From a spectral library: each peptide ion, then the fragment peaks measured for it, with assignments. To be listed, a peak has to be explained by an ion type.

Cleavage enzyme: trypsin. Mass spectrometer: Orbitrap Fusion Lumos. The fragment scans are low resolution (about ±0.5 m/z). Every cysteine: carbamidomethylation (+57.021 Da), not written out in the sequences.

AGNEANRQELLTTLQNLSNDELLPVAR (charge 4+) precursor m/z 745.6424
129.2 17 <b2>
175.2 9 <y1>
221.6 16 <y4^2>
228.2 22 <y2-18>
243.2 14 <b3>
442.3 100 <y4>
485.7 11 <b9^2>
542.4 20 <b10^2>
555.5 41 <y5>
556.4 12 <y5 isotope>
598.9 17 <b11^2>
668.5 27 <y6>
669.5 10 <y6 isotope>
797.5 14 <y7>
846.5 8 <y22^3>
877.5 10 <b16^2>
912.5 13 <y8>
913.5 9 <y8 isotope>
970.4 10 <b9 or y26^3>
1026.6 16 <y9>
1083.5 12 <b10>
1113.6 14 <y10>
1114.5 7 <y10 isotope>
1196.6 12 <b11>
Estimated confidence: 99%

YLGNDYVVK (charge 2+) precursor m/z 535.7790
129.3 3 <y1-18>
147.3 10 <y1>
228.4 2 <y2-18>
246.4 10 <y2>
249.3 93 <a2>
277.3 14 <b2>
345.4 7 <y3>
508.5 8 <y4>
623.5 4 <y5>
737.5 5 <y6>
777.5 3 <y7-17>
794.5 100 <y7>
795.4 10 <y7 isotope>
907.5 23 <b8-17 or y8>
Estimated confidence: 99%

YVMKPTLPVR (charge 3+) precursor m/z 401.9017
136.2 100 <imm. Y>
175.2 22 <y1>
186.3 14 <y3^2>
235.2 45 <a2>
263.2 9 <b2>
274.3 8 <y2>
341.9 16 <y6^2>
354.3 11 <y3-17>
355.2 3 <y3-17 isotope>
371.3 55 <y3>
372.3 5 <y3 isotope>
394.3 2 <b3>
405.8 8 <y7^2>
484.4 9 <y4>
585.4 13 <y5>
586.3 2 <y5 isotope>
682.4 88 <y6>
683.5 16 <y6 isotope>
720.4 3 <b6>
810.5 6 <y7>
Estimated confidence: 99%

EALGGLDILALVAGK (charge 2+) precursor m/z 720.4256
147.2 21 <y1>
173.1 47 <a2>
183.1 62 <b2-18>
201.1 100 <b2>
204.2 25 <y2>
275.2 52 <y3>
296.2 28 <b3-18>
314.2 20 <b3>
343.2 23 <a4>
353.3 20 <b4-18>
374.3 46 <y4>
410.2 39 <b5-18>
428.2 19 <b5>
487.4 27 <y5>
558.3 30 <y6>
671.4 38 <y7>
899.5 44 <y9>
Estimated confidence: 99%

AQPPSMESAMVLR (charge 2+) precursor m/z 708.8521
175.1 4 <y1>
183.1 5 <b2-17>
200.2 10 <b2>
288.2 2 <y2>
561.0 12 <y10^2>
600.4 2 <y11-18^2>
609.4 100 <y11^2>
676.5 4 <y6>
700.0 4 <p-18^2>
805.5 4 <y7>
918.6 4 <y8-18>
1023.5 5 <y9>
1120.6 7 <y10>
1217.7 9 <y11>
1218.5 2 <y11 isotope>
Estimated confidence: 99%